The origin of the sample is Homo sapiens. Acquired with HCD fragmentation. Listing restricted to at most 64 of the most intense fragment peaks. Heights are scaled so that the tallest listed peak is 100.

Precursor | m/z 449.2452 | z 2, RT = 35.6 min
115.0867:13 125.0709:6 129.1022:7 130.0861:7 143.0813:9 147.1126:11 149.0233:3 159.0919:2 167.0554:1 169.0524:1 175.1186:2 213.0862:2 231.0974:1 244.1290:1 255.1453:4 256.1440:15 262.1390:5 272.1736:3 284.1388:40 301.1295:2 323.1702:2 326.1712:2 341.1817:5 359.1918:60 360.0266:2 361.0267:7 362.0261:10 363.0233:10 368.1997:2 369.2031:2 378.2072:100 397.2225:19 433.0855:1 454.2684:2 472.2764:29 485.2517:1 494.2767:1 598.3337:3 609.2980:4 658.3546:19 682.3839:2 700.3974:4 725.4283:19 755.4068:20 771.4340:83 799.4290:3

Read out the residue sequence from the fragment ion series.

Precursor m/z = 449.2452, charge = 2+, neutral mass = 896.476 Da.

y series from the C-terminal end, starting value H2O + H+ (19.018):
y1 147.1126: +128.0948 = K
y2 262.1390: +115.0264 = D
y3 359.1918: +97.0528 = P
y4 472.2764: +113.0846 = L/I
y5 658.3546: +186.0782 = W
y6 755.4068: +97.0522 = P
What is left from the last y ion to MH+: 142.08 = possibly A + A

Partial sequence: [142.08 Da]PWLPDK. L = Leu or Ile.

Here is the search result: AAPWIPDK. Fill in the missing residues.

AA weighs 142.074, for the gap of 142.08.
Peptide mass: 896.476 Da (calculated).

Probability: 99%
Peak identities: y1 at 147.1126, y2 at 262.1390, y3 at 359.1918, y4 at 472.2764, y5 at 658.3546, y6 at 755.4068, y6(2+) at 378.2072, b2 at 143.0813, y1-H2O at 129.1022, y1-NH3 at 130.0861, y2-H2O at 244.1290, y3-H2O at 341.1817, y4-H2O at 454.2684, y6-H2O(2+) at 369.2031, b2-H2O at 125.0709, a2 at 115.0867, internal PD at 213.0862, internal PW-CO at 256.1440, internal PW at 284.1388, internal IPD at 326.1712, internal PWI at 397.2225, internal PWIP at 494.2767, internal PWIPD at 609.2980, immonium W at 159.0919